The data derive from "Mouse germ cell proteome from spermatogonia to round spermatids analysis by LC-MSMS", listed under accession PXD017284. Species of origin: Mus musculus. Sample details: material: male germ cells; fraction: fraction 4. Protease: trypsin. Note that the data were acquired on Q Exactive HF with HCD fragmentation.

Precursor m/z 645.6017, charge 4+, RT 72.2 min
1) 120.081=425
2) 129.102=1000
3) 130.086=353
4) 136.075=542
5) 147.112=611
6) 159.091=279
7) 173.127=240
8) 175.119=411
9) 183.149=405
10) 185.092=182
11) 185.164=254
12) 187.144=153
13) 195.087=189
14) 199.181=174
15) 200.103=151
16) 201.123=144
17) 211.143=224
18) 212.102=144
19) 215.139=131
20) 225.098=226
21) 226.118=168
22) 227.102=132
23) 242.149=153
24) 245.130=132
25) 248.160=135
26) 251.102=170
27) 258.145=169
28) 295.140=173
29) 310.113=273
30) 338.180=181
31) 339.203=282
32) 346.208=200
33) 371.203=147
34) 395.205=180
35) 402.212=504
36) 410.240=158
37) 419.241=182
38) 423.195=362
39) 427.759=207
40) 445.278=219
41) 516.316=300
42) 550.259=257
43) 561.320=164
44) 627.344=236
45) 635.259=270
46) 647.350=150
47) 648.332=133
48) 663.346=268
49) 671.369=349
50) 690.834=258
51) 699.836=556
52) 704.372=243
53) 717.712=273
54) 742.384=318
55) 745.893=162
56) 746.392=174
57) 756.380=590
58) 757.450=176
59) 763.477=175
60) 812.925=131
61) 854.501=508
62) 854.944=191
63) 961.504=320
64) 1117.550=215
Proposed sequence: HGDLPDIQIQHSGLITPLQAVAQK 0.99
Formula: C114H187N33O35
Theoretical neutral mass: 2578.3867 Da
Mass error: -3.5 ppm
Explained intensity: 47%
Backbone bonds with an ion: 13 of 23
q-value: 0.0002
From protein: DNA-dependent protein kinase catalytic subunit (Prkdc, P97313)
Location: 2778-2801
Protein's organism: Mus musculus
Observed mass: 2578.378 Da
Residues whose order the peaks leave open: H1-G2, P5-Q10, H11-G13, L18-Q19, A22-Q23
Peak identities: 129.102 is y1-H2O | 130.086 is y1-NH3 | 147.112 is y1 | 195.087 is b2 | 212.102 is b4++ | 242.149 is int. AVA | 258.145 is y2-NH3 | 310.113 is b3 | 339.203 is int. PLQ | 346.208 is y3 | 395.205 is a4 | 410.240 is int. PLQA | 419.241 is y8-NH3++ | 423.195 is b4 | 427.759 is y8++ | 445.278 is y4 | 516.316 is y5 | 627.344 is y6-NH3 | 690.834 is b13-H2O++ | 699.836 is b13++ | 756.380 is b14++ | 757.450 is y7 | 812.925 is b15++ | 854.501 is y8 | 854.944 is b16-NH3++ | 1117.550 is b10